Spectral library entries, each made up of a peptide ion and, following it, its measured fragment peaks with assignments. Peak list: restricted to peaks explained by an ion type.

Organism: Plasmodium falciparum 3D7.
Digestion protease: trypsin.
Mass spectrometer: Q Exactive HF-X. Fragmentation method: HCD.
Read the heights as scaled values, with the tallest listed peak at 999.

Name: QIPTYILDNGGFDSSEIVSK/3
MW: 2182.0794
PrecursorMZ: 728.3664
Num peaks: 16
214.156 999 a2
234.145 450 y2
333.214 303 y3
344.163 206 int(PTY-H2O)
362.174 302 int(PTY)
446.299 172 y4
475.256 292 int(IPTY)
585.301 171 b5-H2O
603.316 202 b5
662.375 162 y6
698.385 169 b6-H2O
716.402 439 b6
749.405 348 y7
1011.501 274 y9
1068.520 210 y10
1125.543 176 y11
Certainty: secure

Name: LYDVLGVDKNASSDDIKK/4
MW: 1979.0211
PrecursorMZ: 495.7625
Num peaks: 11
147.113 611 y1
249.160 999 a2
385.211 179 int(DVLG)
388.292 246 y3
503.320 183 y4
553.301 146 y10(2+)
688.851 523 y13(2+)
745.401 432 y14(2+)
792.406 287 y7
863.450 207 y8
977.491 361 y9
Certainty: secure